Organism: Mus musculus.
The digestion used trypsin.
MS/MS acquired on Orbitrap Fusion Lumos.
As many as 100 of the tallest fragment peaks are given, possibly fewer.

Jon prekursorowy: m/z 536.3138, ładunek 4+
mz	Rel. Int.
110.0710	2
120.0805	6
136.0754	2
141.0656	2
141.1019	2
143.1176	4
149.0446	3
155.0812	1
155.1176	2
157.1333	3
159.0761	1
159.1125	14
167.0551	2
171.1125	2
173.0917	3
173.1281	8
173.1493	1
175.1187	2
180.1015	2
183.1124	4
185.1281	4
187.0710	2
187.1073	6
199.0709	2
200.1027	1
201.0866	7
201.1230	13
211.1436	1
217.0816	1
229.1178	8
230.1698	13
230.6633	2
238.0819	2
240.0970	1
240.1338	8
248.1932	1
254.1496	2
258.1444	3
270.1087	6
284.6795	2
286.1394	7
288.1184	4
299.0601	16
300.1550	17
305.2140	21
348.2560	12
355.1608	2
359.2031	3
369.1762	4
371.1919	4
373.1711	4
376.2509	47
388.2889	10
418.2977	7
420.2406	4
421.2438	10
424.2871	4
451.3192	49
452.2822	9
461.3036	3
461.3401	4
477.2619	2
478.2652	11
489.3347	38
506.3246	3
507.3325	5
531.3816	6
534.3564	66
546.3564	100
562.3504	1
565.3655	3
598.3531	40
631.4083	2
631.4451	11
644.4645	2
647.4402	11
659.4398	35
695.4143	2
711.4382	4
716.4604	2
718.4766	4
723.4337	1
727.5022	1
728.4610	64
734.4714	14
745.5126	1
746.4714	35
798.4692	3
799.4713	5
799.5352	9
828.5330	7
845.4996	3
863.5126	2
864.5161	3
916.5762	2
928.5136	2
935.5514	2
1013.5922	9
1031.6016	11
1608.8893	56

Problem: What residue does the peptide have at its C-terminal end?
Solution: K, lysine.

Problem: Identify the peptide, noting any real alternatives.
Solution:
#1 [+304.2071]-AIGLSVADLAESIM[+15.9949]K[+304.2071]: 0.99

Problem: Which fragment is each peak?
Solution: y1 +K[+304.2071] = 451.3192, y2 +M[+15.9949] = 598.3531, y3 +I = 711.4382, y4 +S = 798.4692, b1 +[+304.2071]-A = 376.2509, b2 +I = 489.3347, b3 +G = 546.3564, b4 +L = 659.4398, b5 +S = 746.4714, b7 +VA = 916.5762, b8 +D = 1031.6016, y2-CH4SO = 534.3564, y3-CH4SO = 647.4402, y4-CH4SO = 734.4714, y5-CH4SO = 863.5126, b5-H2O = 728.4610, b8-H2O = 1013.5922, a1 = 348.2560, a2 = 461.3401, a4 = 631.4451, a5 = 718.4766, IG-CO internal = 143.1176, LA-CO internal = 157.1333, AD-CO internal = 159.0761, SV-CO internal = 159.1125, IG internal = 171.1125, AE-CO internal = 173.0917, LS-CO internal = 173.1281, LS-H2O internal = 183.1124, LA internal = 185.1281, AD internal = 187.0710, SV internal = 187.1073, ES-H2O internal = 199.0709, AE internal = 201.0866, LS internal = 201.1230, ES internal = 217.0816, DL internal = 229.1178, GLS-H2O internal = 240.1338, GLS internal = 258.1444, AES-H2O internal = 270.1087, VAD internal = 286.1394, AES internal = 288.1184, ADL internal = 300.1550, ADLA internal = 371.1919, SVAD internal = 373.1711, tag ion = 305.2140

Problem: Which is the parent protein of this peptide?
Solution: L-lactate dehydrogenase A chain (Ldha, P06151), residues 251 to 265.